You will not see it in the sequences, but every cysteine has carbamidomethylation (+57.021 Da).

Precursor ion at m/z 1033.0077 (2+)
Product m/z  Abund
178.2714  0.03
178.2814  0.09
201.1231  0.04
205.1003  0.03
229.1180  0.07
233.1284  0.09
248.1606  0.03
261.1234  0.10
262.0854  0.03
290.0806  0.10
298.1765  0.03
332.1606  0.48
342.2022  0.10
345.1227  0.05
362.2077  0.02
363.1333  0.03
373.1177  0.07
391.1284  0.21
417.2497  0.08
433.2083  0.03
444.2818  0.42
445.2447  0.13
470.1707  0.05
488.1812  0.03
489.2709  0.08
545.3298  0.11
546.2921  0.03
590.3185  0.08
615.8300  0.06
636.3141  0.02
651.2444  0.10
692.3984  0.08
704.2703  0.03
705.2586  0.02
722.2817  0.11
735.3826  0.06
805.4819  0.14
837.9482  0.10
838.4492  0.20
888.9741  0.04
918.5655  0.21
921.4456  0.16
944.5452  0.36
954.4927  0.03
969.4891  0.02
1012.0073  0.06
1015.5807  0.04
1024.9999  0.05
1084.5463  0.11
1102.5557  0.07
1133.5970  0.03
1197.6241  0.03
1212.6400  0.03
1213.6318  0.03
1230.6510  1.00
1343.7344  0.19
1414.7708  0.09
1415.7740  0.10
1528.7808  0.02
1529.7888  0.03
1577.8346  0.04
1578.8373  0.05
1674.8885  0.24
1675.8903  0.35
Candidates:
- (carb)-DMTPYALPVIGEVRSMDK - 0.75
Measured neutral mass: 2064.001 Da
Peak labels: 201.1231 internal EV-CO, 229.1180 internal EV, 233.1284 internal PY-CO, 261.1234 internal PY, 262.0854 a(2), 290.0806 b(2), 332.1606 internal PYA, 363.1333 a(3), 373.1177 b(3)-H2O, 391.1284 b(3), 433.2083 internal TPYA, 445.2447 internal PYAL, 470.1707 b(4)-H2O, 488.1812 b(4), 615.8300 y(11)^2, 636.3141 y(5), 651.2444 b(5), 704.2703 b(6)-H2O, 722.2817 b(6), 735.3826 y(6), 837.9482 y(15)^2, 838.4492 y(15)^2 iso1, 921.4456 y(8), 1133.5970 y(10), 1212.6400 y(11)-H2O, 1213.6318 y(11)-NH3, 1230.6510 y(11), 1343.7344 y(12), 1414.7708 y(13), 1415.7740 y(13) iso1, 1577.8346 y(14), 1578.8373 y(14) iso1, 1674.8885 y(15), 1675.8903 y(15) iso1

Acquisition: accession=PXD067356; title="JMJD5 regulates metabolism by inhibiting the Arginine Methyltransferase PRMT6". The study covers Homo sapiens and Mus musculus. For digestion, trypsin was used. Tandem mass spectra were obtained on Orbitrap Fusion Lumos by means of HCD fragmentation.